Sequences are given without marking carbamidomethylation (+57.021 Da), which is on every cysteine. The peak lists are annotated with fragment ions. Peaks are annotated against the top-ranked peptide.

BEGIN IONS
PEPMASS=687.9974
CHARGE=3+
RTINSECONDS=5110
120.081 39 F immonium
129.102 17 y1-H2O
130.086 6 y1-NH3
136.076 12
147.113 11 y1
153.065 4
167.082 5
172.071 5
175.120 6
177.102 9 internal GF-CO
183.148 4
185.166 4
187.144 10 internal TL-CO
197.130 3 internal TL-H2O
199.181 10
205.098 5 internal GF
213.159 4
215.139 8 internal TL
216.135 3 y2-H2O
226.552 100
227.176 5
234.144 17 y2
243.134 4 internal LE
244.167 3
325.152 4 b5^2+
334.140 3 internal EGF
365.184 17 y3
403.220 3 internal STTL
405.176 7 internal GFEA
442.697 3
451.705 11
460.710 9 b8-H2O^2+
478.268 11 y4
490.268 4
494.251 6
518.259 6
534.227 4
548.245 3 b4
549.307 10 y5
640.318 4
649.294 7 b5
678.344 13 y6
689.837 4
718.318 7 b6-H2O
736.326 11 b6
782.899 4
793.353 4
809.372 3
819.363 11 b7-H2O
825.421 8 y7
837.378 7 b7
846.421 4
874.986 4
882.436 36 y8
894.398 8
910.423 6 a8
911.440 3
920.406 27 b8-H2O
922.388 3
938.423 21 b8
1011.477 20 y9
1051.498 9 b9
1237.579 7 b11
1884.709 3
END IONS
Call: FREDTSTTLEGFEALMSK
Est. probability: 0.99
Close rivals: nothing close
Formula: C89H140N22O32S; Monoisotopic mass: 2060.9725 Da; Matched intensity: 62%; Cleavages seen: 14 of 17; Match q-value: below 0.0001; Species: Fervidobacterium pennivorans; Peptide ends: one end was not made by the enzyme

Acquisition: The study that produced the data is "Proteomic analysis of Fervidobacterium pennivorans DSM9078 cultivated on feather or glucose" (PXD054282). The biological material was derived from Fervidobacterium pennivorans DSM 9078. Experimental condition: strain: DSM 9078; genome: CP003260. Digest: trypsin. MS used: Orbitrap Exploris 480.